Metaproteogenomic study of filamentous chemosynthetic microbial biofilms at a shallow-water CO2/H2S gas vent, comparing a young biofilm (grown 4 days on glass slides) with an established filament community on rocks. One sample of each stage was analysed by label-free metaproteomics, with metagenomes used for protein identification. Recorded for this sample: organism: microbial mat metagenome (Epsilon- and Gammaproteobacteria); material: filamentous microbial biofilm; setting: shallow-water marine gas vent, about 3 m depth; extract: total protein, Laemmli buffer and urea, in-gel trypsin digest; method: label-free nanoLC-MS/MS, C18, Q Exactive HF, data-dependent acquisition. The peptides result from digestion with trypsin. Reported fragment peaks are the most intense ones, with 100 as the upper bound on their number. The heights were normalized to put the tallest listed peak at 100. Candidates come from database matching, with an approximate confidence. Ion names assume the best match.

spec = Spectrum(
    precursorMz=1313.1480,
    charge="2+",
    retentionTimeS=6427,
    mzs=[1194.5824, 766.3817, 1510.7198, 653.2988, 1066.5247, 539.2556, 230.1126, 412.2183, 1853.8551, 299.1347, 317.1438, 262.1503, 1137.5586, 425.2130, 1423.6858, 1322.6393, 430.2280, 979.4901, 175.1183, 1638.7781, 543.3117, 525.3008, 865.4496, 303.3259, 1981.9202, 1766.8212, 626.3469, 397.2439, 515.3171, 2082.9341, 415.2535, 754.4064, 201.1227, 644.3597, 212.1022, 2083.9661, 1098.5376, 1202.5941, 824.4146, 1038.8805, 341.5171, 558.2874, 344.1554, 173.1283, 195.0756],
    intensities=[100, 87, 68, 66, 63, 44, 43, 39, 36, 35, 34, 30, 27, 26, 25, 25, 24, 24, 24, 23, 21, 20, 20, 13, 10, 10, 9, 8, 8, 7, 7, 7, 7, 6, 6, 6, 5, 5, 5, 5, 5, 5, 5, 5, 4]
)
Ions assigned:
| m/z | ion |
|---|---|
| 175.1183 | y1 |
| 262.1503 | y2 |
| 425.2130 | y3 |
| 539.2556 | y4 |
| 653.2988 | y5 |
| 766.3817 | y6 |
| 865.4496 | y7 |
| 979.4901 | y8 |
| 1066.5247 | y9 |
| 1137.5586 | y10 |
| 1194.5824 | y11 |
| 1322.6393 | y12 |
| 1423.6858 | y13 |
| 1510.7198 | y14 |
| 1638.7781 | y15 |
| 1766.8212 | y16 |
| 1853.8551 | y17 |
| 1981.9202 | y18 |
| 1098.5376 | y20++ |
| 230.1126 | b2 |
| 317.1438 | b3 |
| 430.2280 | b4 |
| 543.3117 | b5 |
| 644.3597 | b6 |
| 1202.5941 | b11 |
| 212.1022 | b2-H2O |
| 299.1347 | b3-H2O |
| 412.2183 | b4-H2O |
| 525.3008 | b5-H2O |
| 626.3469 | b6-H2O |
| 754.4064 | b7-H2O |
| 515.3171 | a5 |
| 173.1283 | int. SI-CO |
| 201.1227 | int. SI |
| 344.1554 | int. QSQ |
| 415.2535 | int. SILT |
Peptide: TQSILTQSQQSTQGASNVLNNYSR 0.99
Molecular formula: C107H177N35O42; Calculated mass: 2624.2790 Da; Share of listed intensity explained: 94%; Order not fixed by the main ion series: T1-Q2